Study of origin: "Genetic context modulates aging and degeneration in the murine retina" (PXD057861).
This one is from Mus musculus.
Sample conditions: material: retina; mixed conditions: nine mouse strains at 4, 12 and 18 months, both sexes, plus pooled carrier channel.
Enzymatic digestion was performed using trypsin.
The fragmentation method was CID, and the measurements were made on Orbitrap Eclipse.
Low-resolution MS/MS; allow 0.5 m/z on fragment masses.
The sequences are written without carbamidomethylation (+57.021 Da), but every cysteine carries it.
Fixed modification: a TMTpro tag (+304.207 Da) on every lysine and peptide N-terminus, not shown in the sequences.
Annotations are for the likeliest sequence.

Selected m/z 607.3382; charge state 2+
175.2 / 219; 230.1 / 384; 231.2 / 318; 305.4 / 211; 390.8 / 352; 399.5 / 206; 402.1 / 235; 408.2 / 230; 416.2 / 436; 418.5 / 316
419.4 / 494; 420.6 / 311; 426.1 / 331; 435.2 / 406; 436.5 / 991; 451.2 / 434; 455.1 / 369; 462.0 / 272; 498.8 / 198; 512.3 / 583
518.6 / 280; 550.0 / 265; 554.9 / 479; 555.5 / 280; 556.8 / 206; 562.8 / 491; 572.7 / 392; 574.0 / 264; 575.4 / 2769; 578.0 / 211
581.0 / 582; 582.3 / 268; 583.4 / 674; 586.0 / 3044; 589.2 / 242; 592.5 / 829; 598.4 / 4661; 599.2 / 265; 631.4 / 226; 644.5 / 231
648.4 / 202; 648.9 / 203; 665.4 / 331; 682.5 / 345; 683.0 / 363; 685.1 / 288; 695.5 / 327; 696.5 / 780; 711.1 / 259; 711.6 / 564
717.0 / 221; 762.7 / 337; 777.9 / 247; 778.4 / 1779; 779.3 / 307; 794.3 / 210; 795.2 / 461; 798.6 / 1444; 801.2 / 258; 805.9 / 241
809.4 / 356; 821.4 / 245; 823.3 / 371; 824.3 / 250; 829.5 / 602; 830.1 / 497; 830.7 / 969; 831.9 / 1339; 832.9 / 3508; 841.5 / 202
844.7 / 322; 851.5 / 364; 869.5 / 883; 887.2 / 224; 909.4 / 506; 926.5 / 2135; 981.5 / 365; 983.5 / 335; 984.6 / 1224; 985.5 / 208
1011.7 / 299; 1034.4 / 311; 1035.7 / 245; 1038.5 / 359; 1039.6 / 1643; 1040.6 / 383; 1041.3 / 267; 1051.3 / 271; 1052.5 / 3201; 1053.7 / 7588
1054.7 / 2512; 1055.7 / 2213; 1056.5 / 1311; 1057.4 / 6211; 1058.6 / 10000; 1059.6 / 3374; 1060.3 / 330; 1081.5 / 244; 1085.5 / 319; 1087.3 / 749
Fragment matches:
y_1 175.2
a_1 408.2
b_1 436.5
b_2 583.4
p-H2O^2 598.4
y_6 631.4
y_7 778.4
y_7+i 779.3
b_4 798.6
b_5-H2O 851.5
b_5 869.5
b_6 926.5
b_7 1039.6
b_7+i 1040.6
Best candidate: MFQSAGIR [likely]
Precursor neutral mass: 1212.662 Da